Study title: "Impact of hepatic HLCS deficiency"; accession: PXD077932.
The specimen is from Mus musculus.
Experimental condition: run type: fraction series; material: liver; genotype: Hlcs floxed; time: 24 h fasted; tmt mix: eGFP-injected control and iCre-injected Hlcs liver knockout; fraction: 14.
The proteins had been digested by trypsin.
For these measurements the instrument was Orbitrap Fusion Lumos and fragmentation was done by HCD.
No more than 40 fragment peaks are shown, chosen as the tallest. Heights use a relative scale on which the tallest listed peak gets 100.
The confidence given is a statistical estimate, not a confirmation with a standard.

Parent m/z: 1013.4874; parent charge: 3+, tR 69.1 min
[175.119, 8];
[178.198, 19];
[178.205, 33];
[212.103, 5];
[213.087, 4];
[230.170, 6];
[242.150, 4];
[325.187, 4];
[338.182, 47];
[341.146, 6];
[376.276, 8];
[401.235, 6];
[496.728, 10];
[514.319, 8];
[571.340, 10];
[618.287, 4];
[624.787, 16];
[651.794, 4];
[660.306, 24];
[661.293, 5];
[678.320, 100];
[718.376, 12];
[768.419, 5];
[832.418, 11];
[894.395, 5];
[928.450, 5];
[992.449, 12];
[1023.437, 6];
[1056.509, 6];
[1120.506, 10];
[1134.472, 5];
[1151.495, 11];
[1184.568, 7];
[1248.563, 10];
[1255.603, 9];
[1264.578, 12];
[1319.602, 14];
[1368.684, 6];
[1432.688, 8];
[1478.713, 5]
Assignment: [+229.1629]-GNLGM[+15.9949]NC[+57.0215]QQALQTLIQETDPGADYR
Certainty: confident
PTMs: a TMT 6/10/11-plex tag on the N-terminus, oxidation on M5 and carbamidomethylation on C7; Elemental formula: C123[13C]4H205N36[15N]O45S2; Error: -1.1 ppm; Intensity explained: 79%; Cleavages seen: 18 of 24; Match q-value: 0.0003; Source protein: Golgi apparatus protein 1 (Glg1, Q61543); Organism: Mus musculus; Residues the ladder does not order: G1-N2, T13-L14, T18-D19, P20-D23
Peak annotations: 175.12 is y1, 213.09 is int(DP), 230.17 is tag ion, 242.15 is int(LQ), 338.18 is y2, 341.15 is int(DPGA), 401.24 is b2, 514.32 is b3, 571.34 is b4, 660.31 is y6-H2O, 661.29 is y6-NH3, 678.32 is y6, 718.38 is b5, 768.42 is b6-CH4SO, 832.42 is b6, 894.40 is y8, 928.45 is b7-CH4SO, 992.45 is b7, 1023.44 is y9, 1056.51 is b8-CH4SO, 1120.51 is b8, 1134.47 is y10-NH3, 1151.50 is y10, 1184.57 is b9-CH4SO, 1248.56 is b9, 1255.60 is b10-CH4SO, 1264.58 is y11, 1319.60 is b10, 1368.68 is b11-CH4SO, 1432.69 is b11, 1478.71 is y13